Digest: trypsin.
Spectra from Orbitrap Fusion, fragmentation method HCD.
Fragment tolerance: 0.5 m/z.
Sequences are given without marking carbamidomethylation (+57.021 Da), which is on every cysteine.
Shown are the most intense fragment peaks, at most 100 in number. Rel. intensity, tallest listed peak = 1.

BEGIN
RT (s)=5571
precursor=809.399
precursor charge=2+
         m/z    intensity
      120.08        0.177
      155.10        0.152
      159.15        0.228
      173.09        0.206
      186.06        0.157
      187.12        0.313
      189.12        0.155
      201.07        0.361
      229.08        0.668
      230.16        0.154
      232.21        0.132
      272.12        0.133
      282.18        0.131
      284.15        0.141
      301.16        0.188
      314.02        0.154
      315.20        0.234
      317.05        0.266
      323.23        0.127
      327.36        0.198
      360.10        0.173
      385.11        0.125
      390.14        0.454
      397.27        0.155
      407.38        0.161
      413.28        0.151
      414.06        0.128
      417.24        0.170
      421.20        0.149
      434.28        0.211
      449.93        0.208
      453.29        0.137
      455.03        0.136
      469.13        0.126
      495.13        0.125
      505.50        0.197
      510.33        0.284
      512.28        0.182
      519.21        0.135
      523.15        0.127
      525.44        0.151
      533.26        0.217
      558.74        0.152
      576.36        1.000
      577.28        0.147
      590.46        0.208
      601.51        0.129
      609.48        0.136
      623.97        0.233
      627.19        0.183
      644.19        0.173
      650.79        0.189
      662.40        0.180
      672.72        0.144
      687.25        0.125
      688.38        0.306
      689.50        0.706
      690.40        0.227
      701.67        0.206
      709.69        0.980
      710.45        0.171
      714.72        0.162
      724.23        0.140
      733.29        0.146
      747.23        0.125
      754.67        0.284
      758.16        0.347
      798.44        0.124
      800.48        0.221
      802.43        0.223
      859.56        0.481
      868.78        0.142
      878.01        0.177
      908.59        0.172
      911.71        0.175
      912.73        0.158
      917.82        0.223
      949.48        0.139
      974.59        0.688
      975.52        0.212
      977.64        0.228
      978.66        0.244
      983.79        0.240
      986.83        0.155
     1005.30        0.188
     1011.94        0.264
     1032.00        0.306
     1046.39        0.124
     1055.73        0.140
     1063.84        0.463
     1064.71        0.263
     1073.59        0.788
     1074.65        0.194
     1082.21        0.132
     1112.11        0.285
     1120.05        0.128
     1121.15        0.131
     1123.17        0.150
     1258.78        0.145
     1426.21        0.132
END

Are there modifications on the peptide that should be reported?
Nope.

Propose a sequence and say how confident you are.
DLMGQVDGLLGEGTGR (0.99)

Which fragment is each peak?
232.21	y2
390.14	y4
519.21	y5
576.36	y6
689.50	y7
802.43	y8
859.56	y9
974.59	y10
1073.59	y11
601.51	y12^2
1258.78	y13
229.08	b2
360.10	b3
417.24	b4
798.44	b8-18
201.07	a2
800.48	precursor-18^2
577.28	y6 M+1
690.40	y7 M+1
975.52	y10 M+1
1074.65	y11 M+1